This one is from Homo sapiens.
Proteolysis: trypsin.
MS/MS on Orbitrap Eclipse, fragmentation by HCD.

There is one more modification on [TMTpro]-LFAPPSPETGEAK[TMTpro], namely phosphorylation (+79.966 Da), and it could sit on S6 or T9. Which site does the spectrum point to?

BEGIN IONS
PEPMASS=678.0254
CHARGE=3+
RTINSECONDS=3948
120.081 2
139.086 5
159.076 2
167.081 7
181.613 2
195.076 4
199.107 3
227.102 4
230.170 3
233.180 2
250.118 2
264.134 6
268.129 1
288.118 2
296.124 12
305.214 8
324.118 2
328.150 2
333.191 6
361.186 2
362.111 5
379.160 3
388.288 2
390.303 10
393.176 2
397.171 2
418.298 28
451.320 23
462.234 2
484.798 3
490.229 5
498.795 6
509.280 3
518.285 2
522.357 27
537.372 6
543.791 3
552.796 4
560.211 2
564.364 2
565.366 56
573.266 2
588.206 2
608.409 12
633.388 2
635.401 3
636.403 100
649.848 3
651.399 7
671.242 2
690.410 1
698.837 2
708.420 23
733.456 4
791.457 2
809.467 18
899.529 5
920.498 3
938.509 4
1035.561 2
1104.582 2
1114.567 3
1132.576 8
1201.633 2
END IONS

The assignment to S6 agrees with y5 at 809.467, y6 at 938.509 and y7 at 1035.561, while the assignment to T9 does not. Localized to S6: [TMTpro]-LFAPPS[Phospho]PETGEAK[TMTpro].

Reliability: 99%
Assigned peaks: 636.403 -> b3; 565.366 -> b2; 418.298 -> b1; 522.357 -> y2; 451.320 -> y1; 708.420 -> y4; 809.467 -> y5; 608.409 -> a3; 390.303 -> a1; 305.214 -> intact tag; 651.399 -> y3; 537.372 -> a2; 362.111 -> int. PPS[Phospho]; 899.529 -> b6-H3PO4; 227.102 -> int. PE; 938.509 -> y6; 552.796 -> y8-H3PO4++; 733.456 -> b4; 920.498 -> y6-H2O; 199.107 -> int. PE-CO; 649.848 -> y10-H3PO4++; 509.280 -> y7-H2O++; 1035.561 -> y7; 588.206 -> int. PPS[Phospho]PE; 120.081 -> imm(F); 698.837 -> y10++; 328.150 -> int. PET; 791.457 -> y5-H2O; 518.285 -> y7++; 159.076 -> int. TG; 288.118 -> int. ETG; 1201.633 -> y9-H3PO4; 633.388 -> y3-H2O; 1104.582 -> y8-H3PO4; 690.410 -> y4-H2O